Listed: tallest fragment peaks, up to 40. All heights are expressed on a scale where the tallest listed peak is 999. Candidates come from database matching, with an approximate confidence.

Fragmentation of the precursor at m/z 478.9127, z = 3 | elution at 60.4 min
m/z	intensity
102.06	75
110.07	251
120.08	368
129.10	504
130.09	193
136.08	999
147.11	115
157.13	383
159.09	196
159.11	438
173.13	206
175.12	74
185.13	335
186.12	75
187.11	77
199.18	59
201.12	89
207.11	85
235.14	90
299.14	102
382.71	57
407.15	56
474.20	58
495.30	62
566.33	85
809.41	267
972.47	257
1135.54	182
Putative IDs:
  ISVYYNEAYGKK (0.99)
Formula: C67H99N15O20; Mass error: -2.0 ppm; Intensity explained: 63%; Bond coverage: 6 of 11; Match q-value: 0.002; Measured neutral mass: 1433.716 Da; Order not fixed by the main ion series: I1-S2, N6-E7, A8-K11
Fragment matches:
ion	m/z
imm(Y)	136.08
y1-H2O	129.10
internal SV-CO	159.11
y7	809.41
y8	972.47
a2	173.13
y1-NH3	130.09
y9	1135.54
y1	147.11
b2	201.12
y5	566.33
internal SV	187.11
imm(E)	102.06
internal GK	186.12
internal YNE	407.15

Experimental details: Proteolysis: trypsin. Source instrument: Q Exactive Plus.